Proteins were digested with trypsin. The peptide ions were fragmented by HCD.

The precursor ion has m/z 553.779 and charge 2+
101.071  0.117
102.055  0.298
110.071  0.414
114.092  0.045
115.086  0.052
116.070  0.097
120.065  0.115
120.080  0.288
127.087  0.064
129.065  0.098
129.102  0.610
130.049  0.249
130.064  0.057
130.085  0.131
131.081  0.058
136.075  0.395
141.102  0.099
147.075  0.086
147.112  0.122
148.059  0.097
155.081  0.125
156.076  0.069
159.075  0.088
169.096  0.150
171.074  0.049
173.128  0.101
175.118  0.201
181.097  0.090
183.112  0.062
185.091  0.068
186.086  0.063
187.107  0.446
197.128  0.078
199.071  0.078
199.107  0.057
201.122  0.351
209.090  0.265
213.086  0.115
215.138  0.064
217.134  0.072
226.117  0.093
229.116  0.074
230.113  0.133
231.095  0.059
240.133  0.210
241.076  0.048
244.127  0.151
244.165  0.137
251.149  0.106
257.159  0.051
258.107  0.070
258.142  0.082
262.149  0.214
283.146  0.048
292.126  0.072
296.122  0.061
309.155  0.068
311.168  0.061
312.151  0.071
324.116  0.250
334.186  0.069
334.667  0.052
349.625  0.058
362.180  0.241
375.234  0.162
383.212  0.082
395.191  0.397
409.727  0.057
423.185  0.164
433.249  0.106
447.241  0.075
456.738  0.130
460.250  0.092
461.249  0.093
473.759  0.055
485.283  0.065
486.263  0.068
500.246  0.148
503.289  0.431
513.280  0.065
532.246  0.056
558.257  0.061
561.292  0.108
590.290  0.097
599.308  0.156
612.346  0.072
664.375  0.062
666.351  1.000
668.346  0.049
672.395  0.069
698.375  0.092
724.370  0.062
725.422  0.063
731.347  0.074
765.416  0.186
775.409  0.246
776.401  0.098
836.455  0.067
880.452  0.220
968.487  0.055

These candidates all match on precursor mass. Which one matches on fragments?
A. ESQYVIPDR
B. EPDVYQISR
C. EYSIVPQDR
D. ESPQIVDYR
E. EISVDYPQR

Answer: B

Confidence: 0.99
Fragment matches:
m/z 175.118: y1
m/z 262.149: y2
m/z 375.234: y3
m/z 503.289: y4
m/z 666.351: y5
m/z 765.416: y6
m/z 383.212: y6++
m/z 880.452: y7
m/z 485.283: y4-H2O
m/z 486.263: y4-NH3
m/z 209.090: b2-H2O
m/z 324.116: b3-H2O
m/z 423.185: b4-H2O
m/z 102.055: a1
m/z 199.107: a2
m/z 312.151: internal PDV
m/z 101.071: imm(Q)
m/z 136.075: imm(Y)